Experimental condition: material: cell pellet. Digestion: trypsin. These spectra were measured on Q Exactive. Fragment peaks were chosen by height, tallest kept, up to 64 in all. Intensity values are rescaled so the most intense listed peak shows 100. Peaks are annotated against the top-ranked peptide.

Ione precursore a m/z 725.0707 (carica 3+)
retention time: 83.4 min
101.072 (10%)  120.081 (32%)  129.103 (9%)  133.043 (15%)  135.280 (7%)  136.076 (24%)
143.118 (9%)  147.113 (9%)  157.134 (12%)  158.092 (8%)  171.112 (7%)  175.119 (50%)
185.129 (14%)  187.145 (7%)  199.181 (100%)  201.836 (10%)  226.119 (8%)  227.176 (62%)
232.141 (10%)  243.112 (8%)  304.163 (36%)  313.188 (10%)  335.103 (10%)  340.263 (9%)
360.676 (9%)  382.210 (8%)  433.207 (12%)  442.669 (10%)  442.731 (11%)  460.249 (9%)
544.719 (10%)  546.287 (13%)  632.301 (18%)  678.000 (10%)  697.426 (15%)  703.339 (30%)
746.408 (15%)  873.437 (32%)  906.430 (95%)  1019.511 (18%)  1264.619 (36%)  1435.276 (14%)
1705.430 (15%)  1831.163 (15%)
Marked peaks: 133.043 (imm(C(cam))), 143.118 (internal GL-CO), 157.134 (internal IA-CO), 158.092 (y1-NH3), 171.112 (internal GL), 175.119 (y1), 185.129 (internal IA), 199.181 (a2), 227.176 (b2), 304.163 (y2), 313.188 (internal IAGA), 340.263 (b3), 433.207 (y3), 546.287 (y4), 697.426 (b8), 746.408 (y6), 873.437 (y17-NH3 2+), 906.430 (y7), 1019.511 (y8), 1264.619 (y11)
Top hit: IIIAGATGLVGSTIC(+57.02)SILEER, confident
Modified residues: carbamidomethylation on C15 | Elemental formula: C94H165N25O31S | Monoisotopic mass: 2172.1824 Da | Precursor mass error: +3.6 ppm | Explained intensity: 65% | From protein: Aspartate-semialdehyde dehydrogenase (asd, A0AAE6M775)